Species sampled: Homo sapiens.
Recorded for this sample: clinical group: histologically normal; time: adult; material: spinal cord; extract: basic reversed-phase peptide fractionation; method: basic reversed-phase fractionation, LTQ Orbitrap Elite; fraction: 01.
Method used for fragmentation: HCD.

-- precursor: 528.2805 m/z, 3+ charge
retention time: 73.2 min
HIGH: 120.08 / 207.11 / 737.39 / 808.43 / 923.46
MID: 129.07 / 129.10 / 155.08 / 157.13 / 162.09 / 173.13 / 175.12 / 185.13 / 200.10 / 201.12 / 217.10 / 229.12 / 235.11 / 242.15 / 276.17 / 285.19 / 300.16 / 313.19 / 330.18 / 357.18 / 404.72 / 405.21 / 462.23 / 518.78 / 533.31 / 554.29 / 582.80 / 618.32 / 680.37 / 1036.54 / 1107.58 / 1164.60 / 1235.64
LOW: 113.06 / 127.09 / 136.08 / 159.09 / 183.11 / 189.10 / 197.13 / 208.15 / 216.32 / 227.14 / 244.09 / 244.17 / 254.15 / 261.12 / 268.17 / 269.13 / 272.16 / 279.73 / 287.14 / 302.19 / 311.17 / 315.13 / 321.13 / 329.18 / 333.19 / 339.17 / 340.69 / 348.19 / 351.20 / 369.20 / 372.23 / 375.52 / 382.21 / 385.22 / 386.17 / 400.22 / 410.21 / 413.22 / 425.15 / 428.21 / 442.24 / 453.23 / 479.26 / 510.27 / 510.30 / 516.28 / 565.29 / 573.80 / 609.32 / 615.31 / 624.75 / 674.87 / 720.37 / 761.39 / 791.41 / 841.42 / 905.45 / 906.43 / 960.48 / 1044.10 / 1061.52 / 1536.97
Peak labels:
| m/z | ion |
|---|---|
| 175.12 | y1 +R |
| 276.17 | y2 +T |
| 405.21 | y3 +E |
| 533.31 | y4 +K |
| 680.37 | y5 +F |
| 340.69 | y5 2+ |
| 737.39 | y6 +G |
| 369.20 | y6 2+ |
| 808.43 | y7 +A |
| 404.72 | y7 2+ |
| 923.46 | y8 +N[Deamidated] |
| 462.23 | y8 2+ |
| 1036.54 | y9 +L |
| 518.78 | y9 2+ |
| 1107.58 | y10 +A |
| 554.29 | y10 2+ |
| 1164.60 | y11 +G |
| 582.80 | y11 2+ |
| 1235.64 | y12 +A |
| 618.32 | y12 2+ |
| 674.87 | y13 2+ +L |
| 235.11 | b2 +FS |
| 348.19 | b3 +L |
| 516.28 | y4-NH3 |
| 720.37 | y6-NH3 |
| 791.41 | y7-NH3 |
| 905.45 | y8-H2O |
| 906.43 | y8-NH3 |
| 453.23 | y8-H2O 2+ |
| 573.80 | y11-H2O 2+ |
| 609.32 | y12-H2O 2+ |
| 217.10 | b2-H2O |
| 330.18 | b3-H2O |
| 207.11 | a2 |
| 129.07 | internal AG |
| 157.13 | internal LA-CO |
| 173.13 | internal SL-CO |
| 183.11 | internal SL-H2O |
| 185.13 | internal LA |
| 200.10 | internal AGA |
| 201.12 | internal SL |
| 229.12 | internal LN[Deamidated] |
| 242.15 | internal LAG |
| 244.09 | internal N[Deamidated]AG |
| 254.15 | internal SLA-H2O |
| 272.16 | internal SLA |
| 300.16 | internal ALN[Deamidated] |
| 313.19 | internal LAGA |
| 329.18 | internal SLAG |
| 333.19 | internal GFK |
| 357.18 | internal GALN[Deamidated] |
| 120.08 | F immonium |
Candidate sequences:
  FSLAGALN[Deamidated]AGFKETR [99%]
Modifications: deamidation on N8 | Elemental formula: C71H111N19O22 | Calculated mass: 1581.8151 Da | Error: +2.9 ppm